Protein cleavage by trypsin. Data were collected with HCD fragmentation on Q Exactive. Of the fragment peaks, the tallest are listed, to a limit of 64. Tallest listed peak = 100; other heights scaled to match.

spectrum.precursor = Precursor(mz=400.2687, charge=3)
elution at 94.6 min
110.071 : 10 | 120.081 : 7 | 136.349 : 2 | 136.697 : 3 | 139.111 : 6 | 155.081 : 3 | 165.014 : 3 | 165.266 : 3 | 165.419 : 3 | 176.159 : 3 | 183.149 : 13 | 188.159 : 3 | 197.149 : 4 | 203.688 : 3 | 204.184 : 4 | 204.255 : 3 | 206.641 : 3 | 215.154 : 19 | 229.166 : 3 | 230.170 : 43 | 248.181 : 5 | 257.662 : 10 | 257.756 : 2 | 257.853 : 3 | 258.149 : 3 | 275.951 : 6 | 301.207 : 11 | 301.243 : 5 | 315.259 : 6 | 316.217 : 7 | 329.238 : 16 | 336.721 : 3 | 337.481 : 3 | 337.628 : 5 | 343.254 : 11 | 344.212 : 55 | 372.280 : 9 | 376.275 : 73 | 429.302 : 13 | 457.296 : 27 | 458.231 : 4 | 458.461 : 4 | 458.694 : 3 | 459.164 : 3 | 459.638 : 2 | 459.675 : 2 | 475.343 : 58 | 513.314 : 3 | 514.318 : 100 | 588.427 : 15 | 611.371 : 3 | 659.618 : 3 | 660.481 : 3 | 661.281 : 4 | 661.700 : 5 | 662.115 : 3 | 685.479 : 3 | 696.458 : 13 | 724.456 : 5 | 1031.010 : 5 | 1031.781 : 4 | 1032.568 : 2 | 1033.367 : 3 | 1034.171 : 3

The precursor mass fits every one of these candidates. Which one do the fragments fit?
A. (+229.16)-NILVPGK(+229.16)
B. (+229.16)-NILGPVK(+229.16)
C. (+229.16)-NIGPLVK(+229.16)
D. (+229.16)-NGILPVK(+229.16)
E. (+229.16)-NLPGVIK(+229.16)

C, namely (+229.16)-NIGPLVK(+229.16). In terms of matched b and y ions, the counts are 3 for A, 5 for B, 9 for C, 6 for D and 5 for E.

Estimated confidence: 0.99
Ion assignments: internal-GP at 155.081; y4+++ at 229.166; cleaved tag at 230.170; a1 at 316.217; b1 at 344.212; y1 at 376.275; a2 at 429.302; b2 at 457.296; y2 at 475.343; b3 at 514.318; y3 at 588.427; b4 at 611.371; y4 at 685.479; a5 at 696.458; b5 at 724.456